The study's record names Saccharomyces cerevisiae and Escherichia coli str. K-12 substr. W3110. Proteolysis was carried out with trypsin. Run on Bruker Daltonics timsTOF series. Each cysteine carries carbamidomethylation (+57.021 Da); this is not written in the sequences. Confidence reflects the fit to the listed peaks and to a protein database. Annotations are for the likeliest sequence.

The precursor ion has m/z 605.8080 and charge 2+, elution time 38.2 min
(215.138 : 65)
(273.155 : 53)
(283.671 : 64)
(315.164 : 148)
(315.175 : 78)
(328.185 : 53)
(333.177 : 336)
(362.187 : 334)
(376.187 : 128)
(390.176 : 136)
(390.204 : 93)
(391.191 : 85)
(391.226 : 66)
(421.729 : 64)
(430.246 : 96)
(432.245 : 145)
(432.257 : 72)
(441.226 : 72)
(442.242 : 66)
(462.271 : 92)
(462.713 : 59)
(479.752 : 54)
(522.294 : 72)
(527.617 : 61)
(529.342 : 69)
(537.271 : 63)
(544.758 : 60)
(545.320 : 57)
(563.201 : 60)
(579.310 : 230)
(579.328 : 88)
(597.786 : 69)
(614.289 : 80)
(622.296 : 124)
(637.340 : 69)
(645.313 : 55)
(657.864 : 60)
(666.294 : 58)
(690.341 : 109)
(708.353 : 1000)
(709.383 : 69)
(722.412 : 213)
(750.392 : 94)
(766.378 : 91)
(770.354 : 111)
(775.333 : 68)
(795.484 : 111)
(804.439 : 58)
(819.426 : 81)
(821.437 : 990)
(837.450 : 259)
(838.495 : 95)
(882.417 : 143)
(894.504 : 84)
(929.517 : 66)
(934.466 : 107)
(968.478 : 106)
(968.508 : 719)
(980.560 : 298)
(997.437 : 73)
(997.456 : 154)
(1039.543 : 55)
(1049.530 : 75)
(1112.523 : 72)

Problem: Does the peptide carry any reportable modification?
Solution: Nope.

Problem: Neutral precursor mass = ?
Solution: From (m/z − 1.00728) × 2 we get 1209.601 Da.

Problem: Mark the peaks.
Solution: 333.177 (y3 +EGK), 432.245 (y4 +V), 579.310 (y5 +F), 708.353 (y6 +E), 821.437 (y7 +L), 968.508 (y8 +F), 1039.543 (y9 +A), 390.176 (b5), 315.164 (y3-18), 690.341 (y6-18), 614.289 (b7-18), 376.187 (int. EFV), 390.204 (int. FLE), 537.271 (int. FLEF)

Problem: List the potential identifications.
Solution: GGGAFLEFVEGK (prob. 99%)

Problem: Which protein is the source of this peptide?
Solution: Phosphoglycerate kinase (pgk, Q8XD03, Escherichia coli), residues 362 to 373.

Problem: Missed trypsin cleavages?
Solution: Zero.